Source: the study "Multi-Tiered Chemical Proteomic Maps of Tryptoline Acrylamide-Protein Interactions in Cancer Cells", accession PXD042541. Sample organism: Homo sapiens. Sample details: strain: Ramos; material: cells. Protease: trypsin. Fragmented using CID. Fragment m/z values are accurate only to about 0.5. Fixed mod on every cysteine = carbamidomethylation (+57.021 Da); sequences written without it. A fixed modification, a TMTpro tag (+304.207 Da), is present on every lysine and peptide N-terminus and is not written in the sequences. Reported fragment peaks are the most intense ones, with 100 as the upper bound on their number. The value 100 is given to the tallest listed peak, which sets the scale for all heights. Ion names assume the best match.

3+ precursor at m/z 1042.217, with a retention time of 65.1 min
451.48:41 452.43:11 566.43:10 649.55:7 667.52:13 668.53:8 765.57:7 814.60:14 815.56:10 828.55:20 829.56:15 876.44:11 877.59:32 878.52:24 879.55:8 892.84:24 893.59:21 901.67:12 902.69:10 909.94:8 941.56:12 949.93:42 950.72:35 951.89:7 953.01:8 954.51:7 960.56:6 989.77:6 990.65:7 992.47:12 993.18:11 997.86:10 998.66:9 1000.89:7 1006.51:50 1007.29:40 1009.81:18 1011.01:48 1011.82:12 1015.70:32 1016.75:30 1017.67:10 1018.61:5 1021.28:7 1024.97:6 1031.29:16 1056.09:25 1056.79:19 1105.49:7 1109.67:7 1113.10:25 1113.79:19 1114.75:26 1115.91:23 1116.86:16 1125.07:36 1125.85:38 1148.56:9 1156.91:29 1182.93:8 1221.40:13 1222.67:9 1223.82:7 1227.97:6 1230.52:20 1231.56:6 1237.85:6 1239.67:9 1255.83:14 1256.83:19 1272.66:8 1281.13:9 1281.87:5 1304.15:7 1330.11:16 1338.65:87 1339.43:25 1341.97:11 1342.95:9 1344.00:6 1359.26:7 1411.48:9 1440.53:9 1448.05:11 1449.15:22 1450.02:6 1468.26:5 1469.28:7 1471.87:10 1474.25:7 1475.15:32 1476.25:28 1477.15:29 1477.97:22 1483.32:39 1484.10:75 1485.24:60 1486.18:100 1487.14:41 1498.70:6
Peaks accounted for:
1006.51 → b12^2+
949.93 → b11^2+
451.48 → y1
1125.07 → y14^2+
877.59 → b5
1015.70 → y6
1114.75 → y7
892.84 → b10^2+
1115.91 → y7 iso1
814.60 → y4
667.52 → y3
901.67 → y5
452.43 → y1 iso1
1341.97 → y9
566.43 → y2
1342.95 → y9 iso1
1222.67 → b8
649.55 → y3-H2O
1223.82 → b8 iso1
1227.97 → y8
Possible sequences: {"SQQNDCANKENIVNSFTDK": 0.99}
Chemical formula: C113[13C]21H217N31[15N]6O45S | Intensity explained: 22% | Backbone bonds with an ion: 11 of 18 | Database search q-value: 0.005 | Protein's organism: Homo sapiens | Order taken from the database: S1-D5, C6-N8, K9-E10